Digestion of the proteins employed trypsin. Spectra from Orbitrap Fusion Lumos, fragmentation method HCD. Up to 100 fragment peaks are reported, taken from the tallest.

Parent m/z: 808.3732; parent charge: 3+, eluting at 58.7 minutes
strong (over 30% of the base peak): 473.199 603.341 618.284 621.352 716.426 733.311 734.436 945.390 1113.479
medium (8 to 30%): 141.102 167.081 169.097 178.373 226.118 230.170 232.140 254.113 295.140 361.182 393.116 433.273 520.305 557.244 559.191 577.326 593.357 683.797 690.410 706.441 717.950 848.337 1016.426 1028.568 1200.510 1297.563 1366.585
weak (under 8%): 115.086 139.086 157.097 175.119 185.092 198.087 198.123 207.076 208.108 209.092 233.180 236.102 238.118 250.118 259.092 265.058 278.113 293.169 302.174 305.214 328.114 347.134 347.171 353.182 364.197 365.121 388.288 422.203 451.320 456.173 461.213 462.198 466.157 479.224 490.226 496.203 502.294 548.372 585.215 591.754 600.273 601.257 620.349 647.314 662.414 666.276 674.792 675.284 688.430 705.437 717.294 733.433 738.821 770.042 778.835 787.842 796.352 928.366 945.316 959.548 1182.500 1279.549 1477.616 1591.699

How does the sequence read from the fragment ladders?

The 3+ precursor ion, m/z 808.3732, has neutral mass 2422.098 Da.

Reading the y ions from the C-terminus, with water plus a proton (19.018) as the start:
y1 175.119: +156.101 = R
y2 232.140: +57.021 = G
y3 361.182: +129.042 = E
y4 490.226: +129.044 = E
y5 618.284: +128.058 = Q
y6 733.311: +115.027 = D
y7 848.337: +115.026 = D
y8 945.390: +97.053 = P
y9 1016.426: +71.036 = A
y10 1113.479: +97.053 = P
y11 1200.510: +87.031 = S
y12 1297.563: +97.053 = P
Step from the last y ion to MH+: 1125.54 = an unread stretch

Reading from the N-terminal end, the b series starts at a proton (1.007):
b1 433.273: +432.266 = Q with the terminal +304.21
b2 520.305: +87.032 = S
b3 621.352: +101.047 = T
b4 734.436: +113.084 = L/I
b6 959.548: +225.112 = a gap that may be P + Q (this step gives no order)

Given the precursor mass, the b ion at 959.548 and the y ion at 1297.563 break bonds that are 167.00 apart: S(+79.97)

That gives [+304.2071]-QSTL[225.112 Da]S[+79.9663]PSPAPDDQEEGR; these steps do not settle the rest. L = Leu or Ile.

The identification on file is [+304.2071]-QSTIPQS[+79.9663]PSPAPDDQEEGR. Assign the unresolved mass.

- PQ: calculated 225.111, observed 225.112
Its calculated mass is 2422.097 Da, and the precursor gives 2422.098.

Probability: 0.99
Matched peaks: y1 = 175.119, y2 = 232.140, y3 = 361.182, y4 = 490.226, y5 = 618.284, y6 = 733.311, y7 = 848.337, y8 = 945.390, y8++ = 473.199, y9 = 1016.426, y10 = 1113.479, y10++ = 557.244, y11 = 1200.510, y12 = 1297.563, b1 = 433.273, b2 = 520.305, b3 = 621.352, b4 = 734.436, b6 = 959.548, y5-H2O = 600.273, y5-NH3 = 601.257, y8-NH3 = 928.366, y11-H2O = 1182.500, y11-H2O++ = 591.754, y12-H2O = 1279.549, y13-H3PO4 = 1366.585, y13-H3PO4++ = 683.797, y15-H3PO4 = 1591.699, y15-H3PO4++ = 796.352, b2-H2O = 502.294, b3-H2O = 603.341, b4-H2O = 716.426, b7-H3PO4 = 1028.568, a3 = 593.357, a4 = 706.441, internal PA-CO = 141.102, internal PS-CO = 157.097, internal PS-H2O = 167.081, internal PA = 169.097, internal PS = 185.092, internal PQ-CO = 198.123, internal PQ = 226.118, internal EE = 259.092, internal S[+79.9663]P = 265.058, internal PDD = 328.114, internal PSPA = 353.182, internal PQS[+79.9663] = 393.116, internal PDDQ = 456.173, internal PAPDD = 496.203, internal PDDQE = 585.215, intact tag = 305.214